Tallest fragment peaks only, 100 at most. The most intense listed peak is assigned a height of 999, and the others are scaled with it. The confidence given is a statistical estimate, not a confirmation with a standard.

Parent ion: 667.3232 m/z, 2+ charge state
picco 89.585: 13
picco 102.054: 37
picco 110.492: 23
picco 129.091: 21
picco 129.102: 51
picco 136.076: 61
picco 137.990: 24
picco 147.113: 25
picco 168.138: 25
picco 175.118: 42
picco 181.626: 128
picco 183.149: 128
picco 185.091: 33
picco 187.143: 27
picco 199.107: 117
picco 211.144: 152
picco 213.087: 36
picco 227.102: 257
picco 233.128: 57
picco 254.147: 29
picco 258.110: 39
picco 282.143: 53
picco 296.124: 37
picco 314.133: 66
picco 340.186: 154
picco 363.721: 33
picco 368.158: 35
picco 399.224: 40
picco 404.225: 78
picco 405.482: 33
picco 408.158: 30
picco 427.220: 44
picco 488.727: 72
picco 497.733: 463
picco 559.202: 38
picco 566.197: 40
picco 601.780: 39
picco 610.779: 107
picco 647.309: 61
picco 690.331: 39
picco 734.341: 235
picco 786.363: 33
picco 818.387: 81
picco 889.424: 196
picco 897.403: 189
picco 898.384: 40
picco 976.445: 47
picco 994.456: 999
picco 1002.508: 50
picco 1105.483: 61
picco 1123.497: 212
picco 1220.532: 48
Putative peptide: LPEPYSNESAAR (0.99)
Modified residues: none
Cleavages seen: 8 of 11
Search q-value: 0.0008
Protein match: Cytochrome c1 2, heme protein, mitochondrial (CYC1-2, Q9FKS5)
Protein's organism: Arabidopsis thaliana
Fragment annotation: 102.054 imm E; 136.076 imm Y; 175.118 y1+; 183.149 a2+; 199.107 internal PE-CO; 211.144 b2+; 227.102 internal PE; 340.186 b3+; 404.225 y4+; 488.727 y9-H2O++; 497.733 y9++; 601.780 y11-H2O++; 610.779 y11++; 647.309 y6+; 734.341 y7+; 897.403 y8+; 976.445 y9-H2O+; 994.456 y9+; 1105.483 y10-H2O+; 1123.497 y10+

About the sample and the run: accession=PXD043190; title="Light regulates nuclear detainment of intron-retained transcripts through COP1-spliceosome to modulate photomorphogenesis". The sample was prepared from Arabidopsis thaliana. The proteins had been digested by trypsin. Spectra were recorded on Orbitrap Fusion using HCD fragmentation.